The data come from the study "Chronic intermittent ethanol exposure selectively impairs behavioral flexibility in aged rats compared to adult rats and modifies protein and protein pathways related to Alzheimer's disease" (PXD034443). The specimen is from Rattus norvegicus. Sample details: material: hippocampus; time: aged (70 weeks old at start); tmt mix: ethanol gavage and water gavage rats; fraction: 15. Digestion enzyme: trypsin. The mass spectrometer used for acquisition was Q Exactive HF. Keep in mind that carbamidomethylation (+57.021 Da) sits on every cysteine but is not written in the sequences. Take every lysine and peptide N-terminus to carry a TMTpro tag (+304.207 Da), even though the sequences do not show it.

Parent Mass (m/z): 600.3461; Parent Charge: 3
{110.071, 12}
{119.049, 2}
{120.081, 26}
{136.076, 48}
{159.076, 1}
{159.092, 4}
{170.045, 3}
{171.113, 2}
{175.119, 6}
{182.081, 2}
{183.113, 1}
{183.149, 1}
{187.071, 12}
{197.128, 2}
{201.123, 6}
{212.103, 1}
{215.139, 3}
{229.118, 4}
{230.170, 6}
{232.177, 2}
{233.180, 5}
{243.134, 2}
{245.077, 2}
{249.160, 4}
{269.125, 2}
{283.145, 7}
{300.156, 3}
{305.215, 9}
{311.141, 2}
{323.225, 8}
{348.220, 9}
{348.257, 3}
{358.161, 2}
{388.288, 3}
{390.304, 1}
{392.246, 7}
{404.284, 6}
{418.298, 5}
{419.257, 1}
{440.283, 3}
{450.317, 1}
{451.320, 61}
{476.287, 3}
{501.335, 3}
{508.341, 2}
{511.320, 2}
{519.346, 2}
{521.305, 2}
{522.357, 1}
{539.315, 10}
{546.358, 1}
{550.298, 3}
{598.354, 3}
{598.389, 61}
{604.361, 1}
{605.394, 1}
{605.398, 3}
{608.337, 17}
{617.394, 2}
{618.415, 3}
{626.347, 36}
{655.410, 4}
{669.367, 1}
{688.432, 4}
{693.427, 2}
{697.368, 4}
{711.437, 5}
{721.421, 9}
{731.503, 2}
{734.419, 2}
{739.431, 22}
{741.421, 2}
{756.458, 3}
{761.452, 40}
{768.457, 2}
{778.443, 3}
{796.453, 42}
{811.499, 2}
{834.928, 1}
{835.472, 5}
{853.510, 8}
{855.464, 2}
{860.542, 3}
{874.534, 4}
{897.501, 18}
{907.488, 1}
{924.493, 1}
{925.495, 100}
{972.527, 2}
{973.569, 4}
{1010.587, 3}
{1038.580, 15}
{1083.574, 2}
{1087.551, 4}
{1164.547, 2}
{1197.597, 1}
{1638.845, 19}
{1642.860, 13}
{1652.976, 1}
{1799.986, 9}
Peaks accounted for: 451.320 -> y1 +K | 598.389 -> y2 +F | 761.452 -> y3 +Y | 874.534 -> y4 +I | 392.246 -> b1 +S | 539.315 -> b2 +F | 626.347 -> b3 +S | 739.431 -> b4 +L | 796.453 -> b5 +G | 925.495 -> b6 +E | 1038.580 -> b7 +I | 521.305 -> b2-H2O | 608.337 -> b3-H2O | 721.421 -> b4-H2O | 778.443 -> b5-H2O | 907.488 -> b6-H2O | 511.320 -> a2 | 598.354 -> a3 | 711.437 -> a4 | 768.457 -> a5 | 897.501 -> a6 | 1010.587 -> a7 | 159.076 -> int. GE-CO | 171.113 -> int. LG | 183.113 -> int. SL-H2O | 187.071 -> int. GE | 201.123 -> int. SL | 215.139 -> int. EI-CO | 243.134 -> int. EI | 283.145 -> int. YF-CO | 300.156 -> int. LGE | 311.141 -> int. YF | 120.081 -> F immonium | 136.076 -> Y immonium | 305.215 -> intact tag
Potential peptides: {"SFSLGEIYFK": 0.99}
Mods: only the fixed ones | Calculated monoisotopic mass: 1798.0162 Da | Precursor error: +0.1 ppm | Bonds covered: 9 of 9 | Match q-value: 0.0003 | Protein match: Cation-independent mannose-6-phosphate receptor (Igf2r, G3V824) | Location: 2138-2147 | Taxon: Rattus norvegicus | Precursor neutral mass: 1798.016 Da | Stretches of unproven order: none